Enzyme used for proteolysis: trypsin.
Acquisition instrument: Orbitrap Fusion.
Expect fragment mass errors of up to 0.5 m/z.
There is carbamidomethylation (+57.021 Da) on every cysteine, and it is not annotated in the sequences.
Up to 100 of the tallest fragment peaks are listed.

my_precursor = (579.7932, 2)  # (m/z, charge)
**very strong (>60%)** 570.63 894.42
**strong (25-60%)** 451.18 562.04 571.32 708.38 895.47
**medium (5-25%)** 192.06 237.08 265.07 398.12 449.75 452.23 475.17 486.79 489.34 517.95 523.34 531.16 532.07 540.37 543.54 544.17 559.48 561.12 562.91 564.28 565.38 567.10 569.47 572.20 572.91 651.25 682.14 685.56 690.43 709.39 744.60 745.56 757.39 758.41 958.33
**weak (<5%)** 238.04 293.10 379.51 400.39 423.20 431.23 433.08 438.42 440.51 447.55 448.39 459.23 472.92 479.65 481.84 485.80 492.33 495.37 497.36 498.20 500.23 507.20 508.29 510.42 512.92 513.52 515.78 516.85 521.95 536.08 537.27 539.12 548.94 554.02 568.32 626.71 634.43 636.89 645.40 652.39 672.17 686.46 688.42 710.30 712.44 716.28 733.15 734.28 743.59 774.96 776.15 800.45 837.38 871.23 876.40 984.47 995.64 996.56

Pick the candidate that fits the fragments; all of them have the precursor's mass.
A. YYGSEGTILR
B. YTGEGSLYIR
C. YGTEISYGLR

B = YTGEGSLYIR.

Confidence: 99%
Fragment ions: y8 at 894.42, prec-H2O(2+) at 570.63, y6 at 708.38, y3 or b4 at 451.18, y8 iso1 at 895.47, a6 at 567.10, b2 at 265.07, a2 at 237.08, y6 iso1 at 709.39, y5 at 651.25, y4 at 564.28, y7 at 837.38, b9 at 984.47, y8-H2O at 876.40, y5 iso1 at 652.39, a4 at 423.20, b4-H2O at 433.08